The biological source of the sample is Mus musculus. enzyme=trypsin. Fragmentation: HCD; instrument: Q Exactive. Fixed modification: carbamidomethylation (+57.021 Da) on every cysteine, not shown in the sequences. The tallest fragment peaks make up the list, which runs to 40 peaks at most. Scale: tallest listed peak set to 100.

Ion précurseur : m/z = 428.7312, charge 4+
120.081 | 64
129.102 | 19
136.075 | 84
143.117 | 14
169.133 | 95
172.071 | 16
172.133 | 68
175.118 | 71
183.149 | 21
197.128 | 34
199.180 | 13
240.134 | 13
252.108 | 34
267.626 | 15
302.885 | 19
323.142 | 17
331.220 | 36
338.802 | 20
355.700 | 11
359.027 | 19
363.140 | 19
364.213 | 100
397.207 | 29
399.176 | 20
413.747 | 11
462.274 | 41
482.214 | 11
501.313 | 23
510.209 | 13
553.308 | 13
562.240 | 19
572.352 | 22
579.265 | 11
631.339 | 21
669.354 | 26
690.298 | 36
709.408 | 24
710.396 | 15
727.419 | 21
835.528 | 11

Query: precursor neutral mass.
It is 1710.896 Da, since (m/z − 1.00728) × 4 gives that value.

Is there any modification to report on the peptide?
Nope.

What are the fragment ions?
imm F	120.081
imm Y	136.075
internal VP-CO	169.133
y1	175.118
internal VP	197.128
b3	252.108
y2	331.220
y6-NH3^2	355.700
y6^2	364.213
internal PLAD	397.207
b4	399.176
y7^2	413.747
y8^2	462.274
internal PLADR	553.308
b5	562.240
b6	690.298
y6-H2O	709.408
y6-NH3	710.396
y6	727.419

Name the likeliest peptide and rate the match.
GGHFYQVPVPLADRR - 99%